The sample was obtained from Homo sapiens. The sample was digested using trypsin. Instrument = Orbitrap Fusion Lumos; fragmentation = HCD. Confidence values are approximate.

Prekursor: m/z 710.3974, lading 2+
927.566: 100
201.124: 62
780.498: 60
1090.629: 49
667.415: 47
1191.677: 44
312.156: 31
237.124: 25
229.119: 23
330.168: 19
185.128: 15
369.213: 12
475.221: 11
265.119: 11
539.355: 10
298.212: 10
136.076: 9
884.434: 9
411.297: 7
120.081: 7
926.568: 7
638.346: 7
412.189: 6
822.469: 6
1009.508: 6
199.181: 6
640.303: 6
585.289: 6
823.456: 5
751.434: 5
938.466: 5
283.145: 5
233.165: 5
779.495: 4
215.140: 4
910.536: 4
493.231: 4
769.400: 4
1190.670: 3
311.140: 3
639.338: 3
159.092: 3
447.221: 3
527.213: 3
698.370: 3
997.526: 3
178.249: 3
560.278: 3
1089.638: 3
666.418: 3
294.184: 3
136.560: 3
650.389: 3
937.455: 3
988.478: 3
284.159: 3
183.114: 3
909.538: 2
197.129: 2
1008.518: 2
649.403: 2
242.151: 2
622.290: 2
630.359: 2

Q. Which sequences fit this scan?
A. DITYFIQQLLR[Label:13C(6)15N(4)]
Conf.: 99%

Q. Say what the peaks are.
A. 927.566 [y7+] | 201.124 [a2+] | 780.498 [y6+] | 1090.629 [y8+] | 667.415 [y5+] | 1191.677 [y9+] | 312.156 [b3-H2O+] | 237.124 [int. TY-CO] | 229.119 [b2+] | 330.168 [b3+] | 185.128 [y1+] | 475.221 [b4-H2O+] | 265.119 [int. TY] | 539.355 [y4+] | 298.212 [y2+] | 136.076 [imm. Y] | 411.297 [y3+] | 120.081 [imm. F] | 412.189 [int. TYF] | 1009.508 [b8+] | 640.303 [b5+] | 283.145 [int. YF-CO] | 215.140 [int. IT] | 910.536 [y7-NH3+] | 493.231 [b4+] | 311.140 [int. YF] | 650.389 [y5-NH3+] | 197.129 [int. IT-H2O] | 242.151 [int. IQ] | 622.290 [b5-H2O+]

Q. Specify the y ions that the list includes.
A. y1, y2, y3, y4, y5, y6, y7, y8 and y9.